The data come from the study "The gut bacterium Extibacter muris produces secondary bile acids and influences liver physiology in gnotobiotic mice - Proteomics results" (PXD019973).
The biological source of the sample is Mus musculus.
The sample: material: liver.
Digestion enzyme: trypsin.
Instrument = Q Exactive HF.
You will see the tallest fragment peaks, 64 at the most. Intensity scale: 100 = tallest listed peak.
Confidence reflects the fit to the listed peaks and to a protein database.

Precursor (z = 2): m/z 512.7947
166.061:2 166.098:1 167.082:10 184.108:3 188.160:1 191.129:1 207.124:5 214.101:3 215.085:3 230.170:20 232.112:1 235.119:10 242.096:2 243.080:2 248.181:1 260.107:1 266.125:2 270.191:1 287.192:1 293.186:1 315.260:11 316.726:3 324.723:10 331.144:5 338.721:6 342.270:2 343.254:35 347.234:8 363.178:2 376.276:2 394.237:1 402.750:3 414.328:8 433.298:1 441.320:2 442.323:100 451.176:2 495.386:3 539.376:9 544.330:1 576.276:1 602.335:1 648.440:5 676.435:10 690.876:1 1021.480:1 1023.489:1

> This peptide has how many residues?
Length: 7 residues.

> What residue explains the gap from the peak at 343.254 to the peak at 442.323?
Gap: 99.069 | Match: valine (V) | Residue mass: 99.068

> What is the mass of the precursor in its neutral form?
Using (m/z − 1.00728) × 2, the mass is 1023.575 Da.

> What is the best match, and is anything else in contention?
(+229.16)-LVPHQMA
Conf.: 0.85
Other possibilities: something else, probability 0.15

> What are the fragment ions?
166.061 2 unknown
166.098 1 unknown
167.082 10 unknown
184.108 3 unknown
188.160 1 unknown
191.129 1 unknown
207.124 5 internal-PH-CO
214.101 3 unknown
215.085 3 unknown
230.170 20 tag ion
232.112 1 internal-QM-CO
235.119 10 internal-PH
242.096 2 unknown
243.080 2 unknown
248.181 1 unknown
260.107 1 internal-QM
266.125 2 internal-HQ
270.191 1 unknown
287.192 1 unknown
293.186 1 unknown
315.260 11 a1
316.726 3 unknown
324.723 10 unknown
331.144 5 y3-H2O
338.721 6 b4++
342.270 2 unknown
343.254 35 b1
347.234 8 unknown
363.178 2 internal-PHQ
376.276 2 unknown
394.237 1 b5-NH3++
402.750 3 b5++
414.328 8 a2
433.298 1 unknown
441.320 2 unknown
442.323 100 b2
451.176 2 unknown
495.386 3 unknown
539.376 9 b3
544.330 1 unknown
576.276 1 unknown
602.335 1 unknown
648.440 5 a4
676.435 10 b4
690.876 1 unknown
1021.480 1 unknown
1023.489 1 unknown

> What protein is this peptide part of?
Cytochrome c oxidase subunit 5B, mitochondrial (Cox5b, P19536), residues 121 to 127 (other genes whose proteins hold it: 1).

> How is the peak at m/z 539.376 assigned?
You are looking at b3 at m/z 539.376, which corresponds to the first 3 residues (LVP), charge 1+.